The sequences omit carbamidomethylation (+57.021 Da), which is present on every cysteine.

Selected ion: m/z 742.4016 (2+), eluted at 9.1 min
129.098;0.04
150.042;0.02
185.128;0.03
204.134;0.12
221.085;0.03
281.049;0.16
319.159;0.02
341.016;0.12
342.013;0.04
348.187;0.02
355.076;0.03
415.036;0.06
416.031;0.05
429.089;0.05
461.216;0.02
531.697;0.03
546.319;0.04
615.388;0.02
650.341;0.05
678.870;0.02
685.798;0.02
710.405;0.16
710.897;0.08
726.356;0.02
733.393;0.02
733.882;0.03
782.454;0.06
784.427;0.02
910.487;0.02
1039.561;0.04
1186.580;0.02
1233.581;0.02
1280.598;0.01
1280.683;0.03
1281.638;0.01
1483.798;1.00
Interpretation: AILM[+15.9949]QEHVKVDGK, probability 0.99
Modified residues: oxidation on M4
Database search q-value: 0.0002
Neutral mass: 1482.789 Da
Peak annotations: 185.128 b2, 204.134 y2, 319.159 y3, 546.319 y5, 650.341 y11²⁺, 710.405 p-CH4SO²⁺, 733.393 p-H2O²⁺, 733.882 p-NH3²⁺, 782.454 y7, 1039.561 y9, 1186.580 y10, 1280.683 b11, 1281.638 y11-H2O, 1483.798 p

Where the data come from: The enzyme used for digestion was trypsin. Analysis was carried out on TripleTOF 6600+.